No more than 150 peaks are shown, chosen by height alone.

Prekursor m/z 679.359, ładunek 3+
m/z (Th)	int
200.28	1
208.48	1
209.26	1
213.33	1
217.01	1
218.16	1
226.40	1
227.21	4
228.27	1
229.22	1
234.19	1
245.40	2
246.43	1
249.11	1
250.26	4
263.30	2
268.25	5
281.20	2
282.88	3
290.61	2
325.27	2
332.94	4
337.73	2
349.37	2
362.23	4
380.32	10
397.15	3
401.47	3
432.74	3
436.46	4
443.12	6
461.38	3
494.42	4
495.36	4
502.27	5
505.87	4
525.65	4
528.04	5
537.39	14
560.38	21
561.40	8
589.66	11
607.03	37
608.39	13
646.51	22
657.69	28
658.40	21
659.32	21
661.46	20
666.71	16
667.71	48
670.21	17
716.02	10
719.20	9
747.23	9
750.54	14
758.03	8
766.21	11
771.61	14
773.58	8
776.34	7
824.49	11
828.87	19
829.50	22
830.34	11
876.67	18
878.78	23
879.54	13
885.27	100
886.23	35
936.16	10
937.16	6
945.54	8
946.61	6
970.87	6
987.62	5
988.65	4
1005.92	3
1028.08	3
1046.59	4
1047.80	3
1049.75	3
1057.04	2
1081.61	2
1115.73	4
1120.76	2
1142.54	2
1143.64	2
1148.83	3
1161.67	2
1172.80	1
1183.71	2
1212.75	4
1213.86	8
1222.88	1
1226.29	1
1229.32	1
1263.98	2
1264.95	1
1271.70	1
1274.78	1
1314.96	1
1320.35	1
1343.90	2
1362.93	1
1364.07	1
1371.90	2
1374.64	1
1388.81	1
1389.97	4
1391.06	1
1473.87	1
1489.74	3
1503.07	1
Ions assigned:
268.25	y2
537.39	y5
337.73	y6++
773.58	y7
987.62	y9
494.42	y9++
1115.73	y10
1212.75	y11
607.03	y11++
657.69	y12++
771.61	y14++
828.87	y15++
878.78	y16++
380.32	b4
608.39	b6
824.49	b8
461.38	b9++
1049.75	b10
525.65	b10++
1148.83	b11
750.54	b14++
885.27	b17++
250.26	y2-H2O
Candidate: GSK[Label:13C(6)15N(2)]VDIDTPQVDVHGPDLK[Label:13C(6)15N(2)]
Confidence in the match: high, 99%
Not ruled out: nothing close
Modified residues: a heavy SILAC label on K3 and a heavy SILAC label on K19 | Calculated mass: 2035.0557 Da | Share of listed intensity explained: 39% | Bonds covered: 13 of 18 | Species: Mus musculus | Neutral mass: 2035.055 Da | Residues the ladder does not order: G1-K3, G15-D17, L18-K19

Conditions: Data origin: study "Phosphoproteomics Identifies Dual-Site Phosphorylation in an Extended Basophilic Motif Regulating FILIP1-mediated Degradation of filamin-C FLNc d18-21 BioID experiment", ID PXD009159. The sample was sourced from Mus musculus. Experimental condition: strain: C2; material: myotubes; treatment: electrical pulse stimulation 4 h; time: differentiation day 4; extract: streptavidin pull-down of biotinylated proteins; mixed conditions: BirA* control, BirA*-FLNc d18-21 with biotin, BirA*-FLNc d18-21 without biotin. Enzymatic digestion was performed using trypsin. MS used: LTQ Orbitrap Elite. MS2 resolution: low (0.5 m/z tolerance).